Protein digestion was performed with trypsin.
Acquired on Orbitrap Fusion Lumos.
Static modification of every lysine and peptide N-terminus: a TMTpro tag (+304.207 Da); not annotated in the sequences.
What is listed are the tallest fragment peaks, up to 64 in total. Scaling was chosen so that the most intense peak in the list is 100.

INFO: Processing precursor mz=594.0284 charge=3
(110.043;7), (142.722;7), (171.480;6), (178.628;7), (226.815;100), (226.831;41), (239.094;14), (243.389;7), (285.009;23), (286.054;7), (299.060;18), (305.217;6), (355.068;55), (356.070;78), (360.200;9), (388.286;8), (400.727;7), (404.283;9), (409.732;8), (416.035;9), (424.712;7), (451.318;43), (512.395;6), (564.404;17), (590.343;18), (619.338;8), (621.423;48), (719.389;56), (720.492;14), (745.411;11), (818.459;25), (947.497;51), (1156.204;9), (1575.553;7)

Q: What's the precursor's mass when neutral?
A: (m/z − 1.00728) × 3 = 1779.063 Da.

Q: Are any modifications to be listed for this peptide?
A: Modifications to report: none.

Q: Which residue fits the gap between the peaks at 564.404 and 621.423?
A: Measured gap 57.019 versus residue mass 57.021: a match to glycine (G).

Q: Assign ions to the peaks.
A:
451.318 y1 +K
564.404 y2 +I
621.423 y3 +G
720.492 y4 +V
404.283 b1 +V
590.343 b3 +GE
719.389 b4 +E
818.459 b5 +V
947.497 b6 +E

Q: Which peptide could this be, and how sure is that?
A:
  VGEEVEIVGIK (prob. 99%)

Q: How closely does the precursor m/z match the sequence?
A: The m/z calculates to 594.0286, so the error is -0.3 ppm.

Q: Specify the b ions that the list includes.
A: b1, b3, b4, b5 and b6.

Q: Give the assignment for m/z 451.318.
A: Identity of m/z 451.318: y1 - the last residue (K), charge 1+.